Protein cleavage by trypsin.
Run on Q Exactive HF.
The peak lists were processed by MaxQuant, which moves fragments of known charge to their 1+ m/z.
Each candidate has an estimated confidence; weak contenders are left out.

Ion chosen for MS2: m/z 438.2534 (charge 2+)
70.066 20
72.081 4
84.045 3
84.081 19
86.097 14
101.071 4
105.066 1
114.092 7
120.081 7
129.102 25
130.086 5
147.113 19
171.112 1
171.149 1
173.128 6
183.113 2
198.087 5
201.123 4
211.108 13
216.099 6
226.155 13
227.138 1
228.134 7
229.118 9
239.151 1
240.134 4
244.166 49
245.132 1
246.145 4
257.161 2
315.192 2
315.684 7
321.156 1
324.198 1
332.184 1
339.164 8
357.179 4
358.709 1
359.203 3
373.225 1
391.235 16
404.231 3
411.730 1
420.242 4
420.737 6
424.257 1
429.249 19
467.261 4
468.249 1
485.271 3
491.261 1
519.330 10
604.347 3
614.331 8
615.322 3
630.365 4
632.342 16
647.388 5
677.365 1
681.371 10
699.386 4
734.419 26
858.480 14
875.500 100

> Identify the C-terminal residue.
Residue: lysine (K).

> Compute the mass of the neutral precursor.
Take the m/z, subtract 1.00728, multiply what remains by 2, and you get 874.492 Da.

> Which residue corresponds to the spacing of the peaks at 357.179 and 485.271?
The residue matching the gap of 128.092 is lysine (K), residue mass 128.095.

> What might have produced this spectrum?
(fo)-LSQKFPK
ID confidence: 0.90

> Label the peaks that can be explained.
y1 = 147.11, y2 = 244.17, y3 = 391.24, y4 = 519.33, y5 = 647.39, y5++ = 324.20, y6 = 734.42, b2 = 229.12, b3 = 357.18, b4 = 485.27, b5 = 632.34, y1-H2O = 129.10, y1-NH3 = 130.09, y2-H2O = 226.16, y2-NH3 = 227.14, y3-H2O = 373.23, y5-NH3 = 630.37, y5-NH3++ = 315.68, y6-H2O++ = 358.71, y6-NH3++ = 359.20, b2-H2O = 211.11, b3-H2O = 339.16, b4-H2O = 467.26, b4-NH3 = 468.25, b5-H2O = 614.33, a1 = 114.09, a2 = 201.12, a5 = 604.35, precursor-H2O++ = 429.25, precursor = 875.50, int. SQ-H2O = 198.09, int. SQ = 216.10, int. QK = 257.16, int. QKF = 404.23, int. SQKF = 491.26, P immonium = 70.07, Q-NH3 immonium = 84.05, K-NH3 immonium = 84.08, L/I immonium = 86.10, Q immonium = 101.07, F immonium = 120.08